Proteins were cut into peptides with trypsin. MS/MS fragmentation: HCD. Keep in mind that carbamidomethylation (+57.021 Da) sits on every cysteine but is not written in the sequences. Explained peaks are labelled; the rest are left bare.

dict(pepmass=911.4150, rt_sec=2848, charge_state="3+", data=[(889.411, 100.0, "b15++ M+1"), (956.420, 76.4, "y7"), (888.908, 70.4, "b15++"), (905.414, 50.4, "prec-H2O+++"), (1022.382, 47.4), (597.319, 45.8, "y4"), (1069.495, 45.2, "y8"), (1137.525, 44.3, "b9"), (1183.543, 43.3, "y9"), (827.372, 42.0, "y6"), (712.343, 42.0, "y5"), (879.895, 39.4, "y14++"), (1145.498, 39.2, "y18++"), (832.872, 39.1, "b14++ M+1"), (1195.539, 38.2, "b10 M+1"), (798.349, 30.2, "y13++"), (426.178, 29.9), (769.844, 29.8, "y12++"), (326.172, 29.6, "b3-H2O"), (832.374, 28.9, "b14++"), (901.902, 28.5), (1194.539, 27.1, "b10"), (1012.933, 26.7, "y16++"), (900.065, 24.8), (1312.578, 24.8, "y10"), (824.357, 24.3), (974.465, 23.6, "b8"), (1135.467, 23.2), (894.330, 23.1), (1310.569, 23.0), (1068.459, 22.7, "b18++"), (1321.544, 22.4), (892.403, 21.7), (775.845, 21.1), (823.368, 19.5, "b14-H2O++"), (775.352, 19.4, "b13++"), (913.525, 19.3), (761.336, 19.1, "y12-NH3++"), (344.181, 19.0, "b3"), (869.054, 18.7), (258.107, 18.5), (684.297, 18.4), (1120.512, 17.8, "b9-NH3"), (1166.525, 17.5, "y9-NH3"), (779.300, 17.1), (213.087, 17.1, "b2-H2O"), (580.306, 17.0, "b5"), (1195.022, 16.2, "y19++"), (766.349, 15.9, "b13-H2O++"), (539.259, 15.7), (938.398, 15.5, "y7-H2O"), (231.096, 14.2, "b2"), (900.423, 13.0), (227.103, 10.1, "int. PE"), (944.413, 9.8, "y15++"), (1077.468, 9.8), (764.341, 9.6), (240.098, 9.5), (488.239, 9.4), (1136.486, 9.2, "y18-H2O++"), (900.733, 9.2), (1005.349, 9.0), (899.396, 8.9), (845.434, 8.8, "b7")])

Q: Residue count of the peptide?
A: 22 amino acid residues.

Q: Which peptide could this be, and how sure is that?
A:
- ETIVHQHEYGPEENLEDDMYRK, probability 0.99

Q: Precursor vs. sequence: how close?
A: Theoretical m/z = 911.4134, thus error = +1.7 ppm.

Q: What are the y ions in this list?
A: y4, y5, y6, y7, y8, y9, y10, y12, y13, y14, y15, y16, y18 and y19.

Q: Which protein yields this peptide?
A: DNA repair protein complementing XP-A cells (XPA, P23025), residues 238 to 259.

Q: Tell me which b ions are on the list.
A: b2, b3, b5, b7, b8, b9, b10, b13, b14, b15 and b18.